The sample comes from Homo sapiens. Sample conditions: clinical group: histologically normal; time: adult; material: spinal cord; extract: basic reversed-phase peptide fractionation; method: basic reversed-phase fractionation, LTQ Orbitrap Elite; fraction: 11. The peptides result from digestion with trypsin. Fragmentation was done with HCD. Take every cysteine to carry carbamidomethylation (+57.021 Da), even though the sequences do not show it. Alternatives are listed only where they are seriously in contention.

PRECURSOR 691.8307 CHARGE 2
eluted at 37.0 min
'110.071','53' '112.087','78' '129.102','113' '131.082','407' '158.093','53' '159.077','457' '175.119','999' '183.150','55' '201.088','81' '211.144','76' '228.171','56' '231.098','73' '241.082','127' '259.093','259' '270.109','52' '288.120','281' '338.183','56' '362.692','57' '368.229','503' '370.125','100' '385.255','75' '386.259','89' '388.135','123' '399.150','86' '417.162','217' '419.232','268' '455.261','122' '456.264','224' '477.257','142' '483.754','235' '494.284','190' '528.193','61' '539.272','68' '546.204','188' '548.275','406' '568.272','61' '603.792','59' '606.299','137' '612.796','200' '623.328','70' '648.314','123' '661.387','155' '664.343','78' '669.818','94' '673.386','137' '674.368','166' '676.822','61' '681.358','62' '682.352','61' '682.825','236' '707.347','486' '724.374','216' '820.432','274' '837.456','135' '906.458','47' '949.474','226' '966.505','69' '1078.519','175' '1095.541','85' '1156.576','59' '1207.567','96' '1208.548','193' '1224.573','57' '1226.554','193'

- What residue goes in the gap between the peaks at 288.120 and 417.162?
  The interval measures 129.042 and matches glutamate (E), residue mass 129.043.

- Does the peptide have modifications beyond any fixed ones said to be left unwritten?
  Yes, this peptide carries deamidation on Q3.

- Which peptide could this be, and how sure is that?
  SAQ(+0.98)EEITEYRR
Probability: 99%

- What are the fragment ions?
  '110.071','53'[unknown] '112.087','78'[imm. R-NH3] '129.102','113'[unknown] '131.082','407'[a2] '158.093','53'[y1-NH3] '159.077','457'[b2] '175.119','999'[y1] '183.150','55'[unknown] '201.088','81'[internal AQ(+0.98)] '211.144','76'[unknown] '228.171','56'[unknown] '231.098','73'[internal TE] '241.082','127'[internal Q(+0.98)E-H2O] '259.093','259'[internal Q(+0.98)E] '270.109','52'[b3-H2O] '288.120','281'[b3] '338.183','56'[unknown] '362.692','57'[y5²⁺] '368.229','503'[unknown] '370.125','100'[internal Q(+0.98)EE-H2O] '385.255','75'[unknown] '386.259','89'[unknown] '388.135','123'[internal Q(+0.98)EE] '399.150','86'[b4-H2O] '417.162','217'[b4] '419.232','268'[y6²⁺] '455.261','122'[unknown] '456.264','224'[unknown] '477.257','142'[y3-NH3] '483.754','235'[y7²⁺] '494.284','190'[y3] '528.193','61'[b5-H2O] '539.272','68'[y8-H2O²⁺] '546.204','188'[b5] '548.275','406'[y8²⁺] '568.272','61'[unknown] '603.792','59'[y9-H2O²⁺] '606.299','137'[y4-NH3] '612.796','200'[y9²⁺] '623.328','70'[y4] '648.314','123'[y10²⁺] '661.387','155'[unknown] '664.343','78'[unknown] '669.818','94'[unknown] '673.386','137'[unknown] '674.368','166'[unknown] '676.822','61'[unknown] '681.358','62'[unknown] '682.352','61'[unknown] '682.825','236'[parent-H2O²⁺] '707.347','486'[y5-NH3] '724.374','216'[y5] '820.432','274'[y6-NH3] '837.456','135'[y6] '906.458','47'[unknown] '949.474','226'[y7-NH3] '966.505','69'[y7] '1078.519','175'[y8-NH3] '1095.541','85'[y8] '1156.576','59'[unknown] '1207.567','96'[y9-NH3] '1208.548','193'[b10] '1224.573','57'[unknown] '1226.554','193'[unknown]

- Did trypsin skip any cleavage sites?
  1: after R10.

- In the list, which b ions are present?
  b2, b3, b4, b5 and b10.